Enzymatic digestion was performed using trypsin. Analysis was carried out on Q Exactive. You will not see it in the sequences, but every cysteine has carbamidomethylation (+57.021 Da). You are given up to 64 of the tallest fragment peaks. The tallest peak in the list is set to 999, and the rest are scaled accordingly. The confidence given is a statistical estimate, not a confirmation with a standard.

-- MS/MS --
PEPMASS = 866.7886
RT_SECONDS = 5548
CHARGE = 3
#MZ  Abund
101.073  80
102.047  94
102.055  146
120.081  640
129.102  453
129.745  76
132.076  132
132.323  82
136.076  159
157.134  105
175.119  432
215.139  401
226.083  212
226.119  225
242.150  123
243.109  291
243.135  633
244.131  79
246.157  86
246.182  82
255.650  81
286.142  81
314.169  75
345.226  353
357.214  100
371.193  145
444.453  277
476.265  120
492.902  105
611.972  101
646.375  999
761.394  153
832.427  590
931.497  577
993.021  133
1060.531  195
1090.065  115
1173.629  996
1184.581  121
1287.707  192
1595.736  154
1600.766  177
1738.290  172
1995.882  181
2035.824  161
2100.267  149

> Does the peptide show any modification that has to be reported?
None.

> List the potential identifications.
{"IENQEGVDAIDKILEVADGIMVAR": "confident, 98%"}

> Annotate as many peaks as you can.
ion	m/z
imm E	102.055
y1	175.119
a2	215.139
internal NQ	243.109
b2	243.135
internal DK	244.131
y2	246.157
internal EGV	286.142
y3	345.226
internal IDK	357.214
y4	476.265
y6	646.375
y7	761.394
y8	832.427
y9	931.497
y19++	993.021
y10	1060.531
y11	1173.629

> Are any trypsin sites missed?
1 altogether: after K12.

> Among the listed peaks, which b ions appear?
b2.

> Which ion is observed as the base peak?
mz=646.375; ion=y6; description=the last 6 residues (GIMVAR), charge 1+